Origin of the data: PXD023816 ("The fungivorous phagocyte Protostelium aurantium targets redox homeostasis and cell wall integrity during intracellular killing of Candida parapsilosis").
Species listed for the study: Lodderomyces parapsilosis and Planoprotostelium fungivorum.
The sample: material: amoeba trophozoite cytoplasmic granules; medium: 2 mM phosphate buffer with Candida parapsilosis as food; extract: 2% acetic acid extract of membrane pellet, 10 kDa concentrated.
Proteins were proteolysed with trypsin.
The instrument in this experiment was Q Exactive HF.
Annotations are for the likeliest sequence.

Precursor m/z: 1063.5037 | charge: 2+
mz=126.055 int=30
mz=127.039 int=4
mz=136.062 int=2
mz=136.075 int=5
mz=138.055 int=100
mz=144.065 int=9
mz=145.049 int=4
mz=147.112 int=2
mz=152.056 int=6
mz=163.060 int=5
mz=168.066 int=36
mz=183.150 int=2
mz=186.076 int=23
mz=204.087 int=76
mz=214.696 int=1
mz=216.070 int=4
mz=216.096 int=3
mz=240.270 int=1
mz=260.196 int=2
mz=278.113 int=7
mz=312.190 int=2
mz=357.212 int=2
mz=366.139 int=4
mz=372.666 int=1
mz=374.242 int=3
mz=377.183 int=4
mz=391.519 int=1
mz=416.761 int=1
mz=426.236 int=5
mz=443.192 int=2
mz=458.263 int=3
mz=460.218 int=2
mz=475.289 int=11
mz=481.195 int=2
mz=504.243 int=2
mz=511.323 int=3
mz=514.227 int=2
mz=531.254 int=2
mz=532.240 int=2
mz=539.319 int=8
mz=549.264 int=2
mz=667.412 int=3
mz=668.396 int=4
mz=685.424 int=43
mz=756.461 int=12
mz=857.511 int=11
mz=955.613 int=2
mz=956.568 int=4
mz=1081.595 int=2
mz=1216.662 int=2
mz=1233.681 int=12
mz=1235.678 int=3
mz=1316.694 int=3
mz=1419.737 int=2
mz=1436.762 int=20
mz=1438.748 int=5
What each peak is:
147.112	y1
260.196	y2
374.242	y3
475.289	y4
685.424	y6
756.461	y7
857.511	y8
956.568	y9
278.113	b2
377.183	b3
549.264	b5
357.212	y3-17
458.263	y4-17
667.412	y6-18
668.396	y6-17
460.218	b4-18
531.254	b5-18
532.240	b5-17
138.055	HexNAc fragment oxonium
144.065	HexNAc fragment oxonium
168.066	HexNAc-2H2O oxonium
186.076	HexNAc-H2O oxonium
204.087	HexNAc oxonium
366.139	HexHexNAc oxonium
1233.681	Y0
1436.762	Y1
216.096	int. TN
312.190	int. PIT
426.236	int. PITN
539.319	int. PITNL
136.075	immonium Y
Ranked matches:
  YN[Glycan:HexNAc2Hex3]VTAPITNLK 90%
PTMs: an N-glycan of composition HexNAc2Hex3 on N2 | Chemical formula: C90H148N16O42 | Precursor error: -0.4 ppm | Matched intensity: 82% | Backbone bonds with an ion: 8 of 10 | Observed mass: 2124.993 Da | Stretches of unproven order: Y1-N2, P6-I7